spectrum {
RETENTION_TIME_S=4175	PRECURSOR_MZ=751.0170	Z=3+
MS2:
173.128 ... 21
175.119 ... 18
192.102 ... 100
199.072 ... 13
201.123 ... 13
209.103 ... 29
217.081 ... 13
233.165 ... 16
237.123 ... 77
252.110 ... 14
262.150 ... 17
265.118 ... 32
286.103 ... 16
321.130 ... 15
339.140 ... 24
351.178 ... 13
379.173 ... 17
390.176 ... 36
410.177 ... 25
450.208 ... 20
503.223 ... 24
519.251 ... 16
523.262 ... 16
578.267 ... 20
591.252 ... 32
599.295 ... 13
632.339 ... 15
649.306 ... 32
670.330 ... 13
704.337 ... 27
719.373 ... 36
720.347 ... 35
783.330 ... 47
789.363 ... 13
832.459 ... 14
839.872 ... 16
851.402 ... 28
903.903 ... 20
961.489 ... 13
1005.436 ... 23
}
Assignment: YTPSGHAGAAASESLFISNHAY (0.60)
Neutral mass: 2250.029 Da
Explained peaks: 390.18 y(3), 591.25 y(5), 704.34 y(6), 851.40 y(7), 265.12 b(2), 237.12 a(2), 321.13 internal SNH-H2O, 339.14 internal SNH, 379.17 internal PSGH, 410.18 internal SNHA, 450.21 internal PSGHA

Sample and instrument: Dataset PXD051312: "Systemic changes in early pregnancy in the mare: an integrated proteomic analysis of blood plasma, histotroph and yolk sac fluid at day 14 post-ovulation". The sample was obtained from Equus caballus. Proteins were subjected to digestion with trypsin. These are HCD spectra.